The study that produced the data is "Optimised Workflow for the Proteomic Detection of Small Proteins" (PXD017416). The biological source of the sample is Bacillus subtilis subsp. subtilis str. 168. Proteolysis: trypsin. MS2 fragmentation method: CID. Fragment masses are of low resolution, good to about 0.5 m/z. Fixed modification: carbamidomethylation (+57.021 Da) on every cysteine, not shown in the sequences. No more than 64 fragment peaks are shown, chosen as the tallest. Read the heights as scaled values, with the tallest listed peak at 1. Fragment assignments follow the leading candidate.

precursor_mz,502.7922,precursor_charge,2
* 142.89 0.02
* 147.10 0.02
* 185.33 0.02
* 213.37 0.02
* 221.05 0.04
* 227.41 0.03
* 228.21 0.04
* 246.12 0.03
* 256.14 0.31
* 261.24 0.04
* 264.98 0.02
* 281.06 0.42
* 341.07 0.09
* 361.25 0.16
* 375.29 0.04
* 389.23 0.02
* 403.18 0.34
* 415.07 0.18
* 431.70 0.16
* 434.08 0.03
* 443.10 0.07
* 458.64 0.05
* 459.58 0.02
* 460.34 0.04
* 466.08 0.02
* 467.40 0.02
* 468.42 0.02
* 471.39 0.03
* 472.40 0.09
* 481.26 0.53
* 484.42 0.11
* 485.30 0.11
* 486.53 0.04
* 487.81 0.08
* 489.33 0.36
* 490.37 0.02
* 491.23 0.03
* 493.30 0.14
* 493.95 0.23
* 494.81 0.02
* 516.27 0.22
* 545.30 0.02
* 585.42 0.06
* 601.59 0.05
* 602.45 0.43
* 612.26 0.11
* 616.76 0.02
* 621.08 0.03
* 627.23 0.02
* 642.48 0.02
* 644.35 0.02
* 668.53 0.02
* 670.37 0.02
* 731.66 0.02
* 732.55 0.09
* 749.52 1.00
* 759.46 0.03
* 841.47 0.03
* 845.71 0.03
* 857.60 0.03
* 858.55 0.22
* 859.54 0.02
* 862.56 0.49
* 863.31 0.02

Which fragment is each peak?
{"147.10": "y1", "246.12": "y2", "361.25": "y3", "489.33": "y4", "602.45": "y5", "749.52": "y6", "862.56": "y7", "431.70": "y7^2", "256.14": "b2", "403.18": "b3", "516.27": "b4", "644.35": "b5", "759.46": "b6", "858.55": "b7", "471.39": "y4-H2O", "585.42": "y5-NH3", "841.47": "b7-NH3", "493.95": "p-H2O^2", "490.37": "y4 M+1", "859.54": "b7 M+1"}

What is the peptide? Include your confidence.
1. [+43.0058]-VIFLQDVK: probable, 85%

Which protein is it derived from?
Large ribosomal subunit protein bL9 (rplI, P37437), residues 3 to 10.

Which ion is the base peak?
m/z 749.52, ion y6, the last 6 residues (FLQDVK), charge 1+.